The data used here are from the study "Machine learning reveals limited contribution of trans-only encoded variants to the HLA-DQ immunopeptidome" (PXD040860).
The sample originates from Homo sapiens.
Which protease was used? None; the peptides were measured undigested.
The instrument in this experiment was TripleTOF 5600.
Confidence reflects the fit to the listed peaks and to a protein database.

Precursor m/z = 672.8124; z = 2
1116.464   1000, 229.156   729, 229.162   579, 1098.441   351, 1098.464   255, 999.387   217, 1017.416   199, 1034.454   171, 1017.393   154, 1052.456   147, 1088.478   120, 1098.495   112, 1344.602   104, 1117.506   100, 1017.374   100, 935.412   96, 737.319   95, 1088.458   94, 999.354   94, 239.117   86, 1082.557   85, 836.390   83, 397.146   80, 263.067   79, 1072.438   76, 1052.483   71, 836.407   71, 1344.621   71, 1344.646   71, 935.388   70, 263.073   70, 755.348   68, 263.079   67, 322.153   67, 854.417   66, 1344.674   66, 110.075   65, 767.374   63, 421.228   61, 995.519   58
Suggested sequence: M(ox)DSGDGVTHTVPI [90%]
Molecular formula: C55H89N15O22S | Explained intensity: 50% | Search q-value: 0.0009 | Precursor neutral mass: 1343.610 Da | Residues the ladder does not order: M1-D2, G4-T10, P12-I13
Marked peaks:
1116.464   1000 "b11", 229.156   729 "y2", 229.162   579 "?", 1098.441   351 "b11-18", 1098.464   255 "?", 999.387   217 "b10-18", 1017.416   199 "?", 1034.454   171 "?", 1017.393   154 "b10", 1052.456   147 "b11-64", 1088.478   120 "a11", 1098.495   112 "?", 1344.602   104 "?", 1117.506   100 "?", 1017.374   100 "?", 935.412   96 "?", 737.319   95 "?", 1088.458   94 "?", 999.354   94 "?", 239.117   86 "int(TH)", 1082.557   85 "y11", 836.390   83 "?", 397.146   80 "?", 263.067   79 "b2", 1072.438   76 "?", 1052.483   71 "?", 836.407   71 "?", 1344.621   71 "prec", 1344.646   71 "?", 935.388   70 "?", 263.073   70 "?", 755.348   68 "?", 263.079   67 "?", 322.153   67 "?", 854.417   66 "?", 1344.674   66 "?", 110.075   65 "?", 767.374   63 "?", 421.228   61 "?", 995.519   58 "y10"